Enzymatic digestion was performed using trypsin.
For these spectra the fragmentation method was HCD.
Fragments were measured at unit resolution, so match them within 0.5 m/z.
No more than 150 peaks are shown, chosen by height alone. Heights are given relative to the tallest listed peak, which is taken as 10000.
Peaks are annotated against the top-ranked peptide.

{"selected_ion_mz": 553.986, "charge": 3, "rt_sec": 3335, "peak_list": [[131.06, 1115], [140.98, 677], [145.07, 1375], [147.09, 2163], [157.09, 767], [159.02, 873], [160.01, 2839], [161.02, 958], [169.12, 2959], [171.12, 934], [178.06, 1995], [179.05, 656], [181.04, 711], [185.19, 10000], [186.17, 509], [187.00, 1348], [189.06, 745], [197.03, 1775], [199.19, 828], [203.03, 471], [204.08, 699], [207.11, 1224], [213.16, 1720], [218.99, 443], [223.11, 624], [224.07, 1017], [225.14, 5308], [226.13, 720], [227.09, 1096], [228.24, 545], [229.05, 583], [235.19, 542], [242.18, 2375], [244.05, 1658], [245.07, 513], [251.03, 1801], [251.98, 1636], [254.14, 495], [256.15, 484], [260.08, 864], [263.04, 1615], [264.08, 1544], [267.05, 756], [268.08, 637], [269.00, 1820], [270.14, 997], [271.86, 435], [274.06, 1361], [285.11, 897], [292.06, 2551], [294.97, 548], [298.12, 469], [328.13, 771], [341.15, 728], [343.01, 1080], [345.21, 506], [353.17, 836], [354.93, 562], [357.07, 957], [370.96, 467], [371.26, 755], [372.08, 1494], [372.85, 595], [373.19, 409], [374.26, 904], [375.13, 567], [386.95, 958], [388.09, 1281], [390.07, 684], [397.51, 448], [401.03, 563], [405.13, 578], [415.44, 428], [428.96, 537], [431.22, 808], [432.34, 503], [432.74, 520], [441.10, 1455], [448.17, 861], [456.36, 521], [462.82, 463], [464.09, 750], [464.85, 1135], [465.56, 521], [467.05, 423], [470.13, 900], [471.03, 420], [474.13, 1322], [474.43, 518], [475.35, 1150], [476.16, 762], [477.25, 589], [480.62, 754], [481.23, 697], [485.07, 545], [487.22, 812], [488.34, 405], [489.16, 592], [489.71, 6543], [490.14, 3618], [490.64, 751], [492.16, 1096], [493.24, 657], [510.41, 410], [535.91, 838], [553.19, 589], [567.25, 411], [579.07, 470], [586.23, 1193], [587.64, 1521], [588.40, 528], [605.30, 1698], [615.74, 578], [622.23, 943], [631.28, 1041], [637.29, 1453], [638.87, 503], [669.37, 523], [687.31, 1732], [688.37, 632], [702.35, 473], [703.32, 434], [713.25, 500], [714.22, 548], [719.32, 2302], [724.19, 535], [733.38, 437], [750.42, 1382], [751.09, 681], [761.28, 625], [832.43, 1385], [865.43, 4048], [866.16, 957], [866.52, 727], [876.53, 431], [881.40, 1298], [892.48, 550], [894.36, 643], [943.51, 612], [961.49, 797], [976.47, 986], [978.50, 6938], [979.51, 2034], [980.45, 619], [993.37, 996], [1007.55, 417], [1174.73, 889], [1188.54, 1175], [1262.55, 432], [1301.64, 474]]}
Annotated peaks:
147.09,y1
260.08,y2
374.26,y3
586.23,y5
687.31,y6
881.40,y7
441.10,y7^2
978.50,y8
489.71,y8^2
1174.73,y10
631.28,y11^2
213.16,b2
185.19,a2
242.18,a3 or y2-18
487.22,y4 or b9^2
587.64,b11^2 or y10^2
688.37,y6+i
979.51,y8+i
Likeliest peptide: VLGESPVPH[Carbamidomethyl]TVLNLK
Match probability: 75%